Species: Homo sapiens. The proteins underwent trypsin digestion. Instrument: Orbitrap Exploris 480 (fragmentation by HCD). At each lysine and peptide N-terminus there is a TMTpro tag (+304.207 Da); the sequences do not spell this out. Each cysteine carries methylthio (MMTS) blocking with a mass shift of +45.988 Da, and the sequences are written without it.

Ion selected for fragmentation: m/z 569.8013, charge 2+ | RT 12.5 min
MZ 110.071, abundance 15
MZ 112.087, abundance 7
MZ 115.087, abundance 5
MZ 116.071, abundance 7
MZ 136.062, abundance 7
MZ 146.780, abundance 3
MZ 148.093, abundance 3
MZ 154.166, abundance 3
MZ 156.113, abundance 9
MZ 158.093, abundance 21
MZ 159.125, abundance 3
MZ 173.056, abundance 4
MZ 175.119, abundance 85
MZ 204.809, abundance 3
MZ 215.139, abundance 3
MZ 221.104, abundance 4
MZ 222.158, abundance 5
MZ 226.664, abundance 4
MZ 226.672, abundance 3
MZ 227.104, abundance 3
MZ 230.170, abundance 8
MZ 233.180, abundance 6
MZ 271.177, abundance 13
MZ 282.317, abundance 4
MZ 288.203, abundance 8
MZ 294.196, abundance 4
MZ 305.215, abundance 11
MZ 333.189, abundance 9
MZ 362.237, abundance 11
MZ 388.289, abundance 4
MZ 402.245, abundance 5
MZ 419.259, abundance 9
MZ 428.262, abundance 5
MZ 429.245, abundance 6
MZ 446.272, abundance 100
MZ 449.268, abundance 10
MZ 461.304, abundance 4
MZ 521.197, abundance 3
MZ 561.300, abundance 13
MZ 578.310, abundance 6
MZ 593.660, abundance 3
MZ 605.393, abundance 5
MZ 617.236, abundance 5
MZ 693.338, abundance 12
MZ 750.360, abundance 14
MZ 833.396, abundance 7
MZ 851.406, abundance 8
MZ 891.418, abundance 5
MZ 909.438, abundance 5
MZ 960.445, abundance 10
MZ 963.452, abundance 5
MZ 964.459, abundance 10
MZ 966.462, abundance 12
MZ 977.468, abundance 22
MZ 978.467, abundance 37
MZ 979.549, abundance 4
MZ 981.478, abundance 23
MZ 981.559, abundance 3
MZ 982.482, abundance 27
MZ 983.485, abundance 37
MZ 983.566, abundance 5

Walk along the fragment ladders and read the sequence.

With m/z 569.8013 and charge 2+, the precursor has a neutral mass of 1137.588 Da.

In the y series, reading runs from the C-terminus and begins at water plus a proton (19.018):
y1 175.119: +156.101 = R
y2 288.203: +113.084 = L/I
y4 446.272: +158.069 = a gap consistent with A + S, or G + T
y5 561.300: +115.028 = D
Delta mass, final y ion to intact peptide (MH+): 577.30 = an open gap

b ladder, starting at 1.007 for a proton, read from the N-terminus:
b1 362.237: +361.230 = G with the terminal +304.21
b2 449.268: +87.031 = S
b3 578.310: +129.042 = E
b4 693.338: +115.028 = D
b5 750.360: +57.022 = G
b6 851.406: +101.046 = T
Delta mass, final b ion to full peptide (MH+ minus water): 269.18 = a gap consistent with L/I + R

Match = GSEDGTLR, mass (calc.) = 1137.595 Da. Telling L from I takes more than these masses.

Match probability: 0.99
Fragment assignments:
m/z 112.087: immonium R-NH3
m/z 158.093: y1-NH3
m/z 173.056: int(DG)
m/z 175.119: y1
m/z 215.139: int(TL)
m/z 271.177: y2-NH3
m/z 288.203: y2
m/z 305.215: intact tag
m/z 362.237: b1
m/z 428.262: y4-H2O
m/z 429.245: y4-NH3
m/z 446.272: y4
m/z 449.268: b2
m/z 561.300: y5
m/z 578.310: b3
m/z 693.338: b4
m/z 750.360: b5
m/z 833.396: b6-H2O
m/z 851.406: b6